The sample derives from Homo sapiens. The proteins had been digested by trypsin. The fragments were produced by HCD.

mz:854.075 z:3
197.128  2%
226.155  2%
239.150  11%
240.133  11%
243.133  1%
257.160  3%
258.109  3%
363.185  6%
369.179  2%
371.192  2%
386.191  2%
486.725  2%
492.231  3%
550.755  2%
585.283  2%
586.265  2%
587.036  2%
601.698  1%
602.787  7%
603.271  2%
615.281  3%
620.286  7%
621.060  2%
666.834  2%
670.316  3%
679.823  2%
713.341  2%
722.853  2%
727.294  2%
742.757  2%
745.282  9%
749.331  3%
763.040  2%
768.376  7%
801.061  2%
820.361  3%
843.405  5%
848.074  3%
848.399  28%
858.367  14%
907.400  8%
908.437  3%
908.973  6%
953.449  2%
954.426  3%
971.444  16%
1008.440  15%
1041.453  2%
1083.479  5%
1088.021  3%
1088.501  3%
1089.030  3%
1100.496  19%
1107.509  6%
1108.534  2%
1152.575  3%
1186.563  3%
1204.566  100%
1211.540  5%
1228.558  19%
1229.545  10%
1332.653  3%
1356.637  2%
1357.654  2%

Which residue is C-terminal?
K (lysine).

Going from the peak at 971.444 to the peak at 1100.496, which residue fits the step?
Gap of 129.052 observed, consistent with residue mass 129.043 for glutamate (E).

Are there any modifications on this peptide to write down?
Modified: yes (carbamidomethylation on C1).

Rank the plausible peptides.
C[Carbamidomethyl]PKDEDLLEQKPVTSAEQESEK
Match confidence: very high, 99%
Other contenders: none close

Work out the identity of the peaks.
y3 at 363.185; y4 at 492.231; y5 at 620.286; y6 at 749.331; y7 at 820.361; y8 at 907.400; y9 at 1008.440; y10 at 1107.509; y11 at 1204.566; y11++ at 602.787; y12 at 1332.653; y12++ at 666.834; y19++ at 1088.021; b3 at 386.191; b6 at 745.282; b7 at 858.367; b8 at 971.444; b9 at 1100.496; b9++ at 550.755; b10 at 1228.558; b11 at 1356.637; y5-NH3 at 603.271; y11-H2O at 1186.563; y15-NH3++ at 843.405; b8-H2O at 953.449; b8-NH3 at 954.426; b9-NH3 at 1083.479; b10-NH3 at 1211.540; b11-NH3++ at 670.316; b13-NH3++ at 768.376; p-H2O+++ at 848.074; p-NH3+++ at 848.399; internal PV at 197.128; internal PK at 226.155; internal LE at 243.133; internal QK at 257.160; internal EQ at 258.109; internal LEQ at 371.192; internal PVTSAE at 585.283

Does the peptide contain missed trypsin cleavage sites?
Uncut after K3; total 1.